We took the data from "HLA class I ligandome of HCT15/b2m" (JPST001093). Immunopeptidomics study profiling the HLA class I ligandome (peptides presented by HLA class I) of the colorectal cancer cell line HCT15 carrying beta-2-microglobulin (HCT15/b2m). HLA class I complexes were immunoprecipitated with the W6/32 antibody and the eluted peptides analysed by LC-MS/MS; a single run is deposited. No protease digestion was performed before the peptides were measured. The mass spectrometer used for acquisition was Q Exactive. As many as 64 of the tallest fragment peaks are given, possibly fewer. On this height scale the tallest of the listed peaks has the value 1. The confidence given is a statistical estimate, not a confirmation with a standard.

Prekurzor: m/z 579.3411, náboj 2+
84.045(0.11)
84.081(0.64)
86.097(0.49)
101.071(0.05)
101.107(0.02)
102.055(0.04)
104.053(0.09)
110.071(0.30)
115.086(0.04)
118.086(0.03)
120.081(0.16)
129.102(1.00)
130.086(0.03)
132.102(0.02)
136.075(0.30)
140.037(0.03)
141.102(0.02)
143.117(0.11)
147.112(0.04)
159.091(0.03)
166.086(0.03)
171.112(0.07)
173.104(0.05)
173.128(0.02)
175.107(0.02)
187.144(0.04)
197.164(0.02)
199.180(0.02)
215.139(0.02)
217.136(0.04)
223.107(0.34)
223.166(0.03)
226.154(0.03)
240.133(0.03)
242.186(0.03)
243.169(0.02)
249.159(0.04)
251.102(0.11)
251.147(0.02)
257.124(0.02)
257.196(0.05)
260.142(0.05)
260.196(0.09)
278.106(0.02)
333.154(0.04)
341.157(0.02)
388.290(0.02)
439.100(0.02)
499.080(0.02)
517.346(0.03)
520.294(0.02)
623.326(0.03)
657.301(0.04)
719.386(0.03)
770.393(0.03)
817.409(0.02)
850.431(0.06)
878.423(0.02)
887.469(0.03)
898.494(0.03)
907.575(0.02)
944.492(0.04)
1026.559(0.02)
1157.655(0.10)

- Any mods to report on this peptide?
  No reportable modification.

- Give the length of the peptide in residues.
  Residues: 9.

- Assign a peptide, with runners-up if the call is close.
  1. SYMKFLKKI (confidence 0.99)

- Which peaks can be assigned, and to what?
  imm K-17 84.08
imm L/I 86.10
imm K 101.11
imm M 104.05
imm F 120.08
y1 132.10
imm Y 136.08
a2 223.11
y2-18 242.19
y2-17 243.17
b2 251.10
y2 260.20
y3 388.29
KFLK internal 517.35
MKFL internal 520.29
b5 657.30
b6 770.39
y7 907.58

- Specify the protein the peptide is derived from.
  Pericentriolar material 1 protein (PCM1, Q15154), residues 252 to 260.

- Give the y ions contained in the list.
  y1, y2, y3 and y7.